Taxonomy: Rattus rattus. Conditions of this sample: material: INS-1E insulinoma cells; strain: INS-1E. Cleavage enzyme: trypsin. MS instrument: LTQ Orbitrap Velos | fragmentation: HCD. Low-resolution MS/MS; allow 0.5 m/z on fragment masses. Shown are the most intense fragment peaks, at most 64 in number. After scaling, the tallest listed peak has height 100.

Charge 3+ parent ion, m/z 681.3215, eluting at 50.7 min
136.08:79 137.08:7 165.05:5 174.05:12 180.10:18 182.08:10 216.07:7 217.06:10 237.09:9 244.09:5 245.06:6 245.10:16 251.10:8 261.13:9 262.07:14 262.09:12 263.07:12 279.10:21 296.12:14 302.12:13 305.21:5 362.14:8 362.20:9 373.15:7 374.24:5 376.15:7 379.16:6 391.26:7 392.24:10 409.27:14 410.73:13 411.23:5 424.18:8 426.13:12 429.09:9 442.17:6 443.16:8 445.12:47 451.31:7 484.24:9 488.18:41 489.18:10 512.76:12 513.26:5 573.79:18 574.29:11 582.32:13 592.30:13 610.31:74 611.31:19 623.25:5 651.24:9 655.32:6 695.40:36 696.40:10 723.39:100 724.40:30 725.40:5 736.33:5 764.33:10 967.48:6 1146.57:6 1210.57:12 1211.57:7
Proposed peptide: [Acetyl]-MGPGPAGGGGWGEGAETRLSR
Confidence: highly likely, 90%
Alternative assignments: n/a
Calculated monoisotopic mass: 2040.9436 Da
Mass error: -0.4 ppm
Share of listed intensity explained: 28%
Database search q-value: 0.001
Measured neutral mass: 2040.943 Da
Ion assignments:
b1 174.05
y2-H2O 244.09
y2-NH3 245.10
y2 262.07
b10++ 391.26
y8++ 445.12
b11++ 484.24
b12++ 512.76
a7 582.32
b7-H2O 592.30
b7 610.31
b7 13C 611.31
y15-H2O++ 736.33
b11 967.48
b14 1210.57
b14 13C 1211.57